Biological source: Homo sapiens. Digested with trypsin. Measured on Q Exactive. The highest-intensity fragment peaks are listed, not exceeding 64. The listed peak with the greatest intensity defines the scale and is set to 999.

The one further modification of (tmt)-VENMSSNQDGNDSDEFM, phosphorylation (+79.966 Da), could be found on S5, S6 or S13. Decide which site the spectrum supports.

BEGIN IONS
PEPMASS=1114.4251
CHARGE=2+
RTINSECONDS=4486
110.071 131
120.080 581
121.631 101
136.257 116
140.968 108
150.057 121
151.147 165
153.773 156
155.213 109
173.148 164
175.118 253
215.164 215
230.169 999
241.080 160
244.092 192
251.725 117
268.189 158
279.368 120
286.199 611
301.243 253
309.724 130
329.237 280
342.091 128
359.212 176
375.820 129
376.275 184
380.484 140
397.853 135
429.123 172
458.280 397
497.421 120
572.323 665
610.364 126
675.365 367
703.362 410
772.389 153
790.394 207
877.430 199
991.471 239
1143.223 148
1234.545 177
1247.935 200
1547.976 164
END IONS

S13 accounts for b6 at 877.430, b7 at 991.471 and b9 at 1234.545, which S6 cannot do. Modification at S13 explains b5 at 790.394, b6 at 877.430 and b7 at 991.471; modification at S5 does not. The site turns out to be S13: (tmt)-VENMSSNQDGNDS(ph)DEFM.

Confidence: secure
Ions assigned: 120.080 is F immonium, 150.057 is y1, 230.169 is intact tag, 301.243 is a1, 329.237 is b1, 458.280 is b2, 572.323 is b3, 675.365 is a4, 703.362 is b4, 772.389 is b5-H2O, 790.394 is b5, 877.430 is b6, 991.471 is b7, 1234.545 is b9